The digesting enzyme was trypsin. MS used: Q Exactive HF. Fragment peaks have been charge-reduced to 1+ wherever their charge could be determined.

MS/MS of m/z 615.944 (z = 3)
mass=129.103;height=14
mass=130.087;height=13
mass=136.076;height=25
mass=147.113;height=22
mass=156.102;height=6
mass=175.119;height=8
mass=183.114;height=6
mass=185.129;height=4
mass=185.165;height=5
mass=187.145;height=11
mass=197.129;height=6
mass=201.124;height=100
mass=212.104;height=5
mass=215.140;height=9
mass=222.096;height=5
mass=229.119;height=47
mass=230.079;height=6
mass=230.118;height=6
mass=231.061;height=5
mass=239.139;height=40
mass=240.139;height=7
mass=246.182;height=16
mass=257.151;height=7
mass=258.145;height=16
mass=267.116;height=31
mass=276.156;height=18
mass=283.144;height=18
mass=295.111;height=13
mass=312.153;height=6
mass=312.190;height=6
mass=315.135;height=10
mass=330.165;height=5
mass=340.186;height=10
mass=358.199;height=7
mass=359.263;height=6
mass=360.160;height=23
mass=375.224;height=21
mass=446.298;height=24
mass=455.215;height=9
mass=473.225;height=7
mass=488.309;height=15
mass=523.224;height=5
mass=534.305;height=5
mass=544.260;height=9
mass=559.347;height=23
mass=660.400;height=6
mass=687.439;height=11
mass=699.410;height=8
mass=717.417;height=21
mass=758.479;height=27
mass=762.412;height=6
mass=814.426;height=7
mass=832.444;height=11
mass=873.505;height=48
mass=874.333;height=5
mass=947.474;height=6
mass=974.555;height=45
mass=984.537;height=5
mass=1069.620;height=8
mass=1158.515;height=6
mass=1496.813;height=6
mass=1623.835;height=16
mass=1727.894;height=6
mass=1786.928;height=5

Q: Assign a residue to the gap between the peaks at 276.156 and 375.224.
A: Subtraction gives 99.068, which matches the residue mass of valine (V) (99.068).

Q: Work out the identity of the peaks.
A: 147.113 -> y1, 276.156 -> y2, 375.224 -> y3, 488.309 -> y4, 559.347 -> y5, 660.400 -> y6, 717.417 -> y7, 832.444 -> y8, 947.474 -> y9, 229.119 -> b2, 360.160 -> b3, 523.224 -> b4, 129.103 -> y1-H2O, 130.087 -> y1-NH3, 258.145 -> y2-H2O, 358.199 -> y3-NH3, 699.410 -> y7-H2O, 814.426 -> y8-H2O, 201.124 -> a2, 185.129 -> int(AL), 230.079 -> int(ND), 231.061 -> int(DD), 267.116 -> int(MY-CO), 295.111 -> int(MY), 136.076 -> imm(Y)

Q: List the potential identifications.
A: DIMYFNDDDGTALVEK
Reliability: 99%

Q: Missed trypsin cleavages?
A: No missed sites.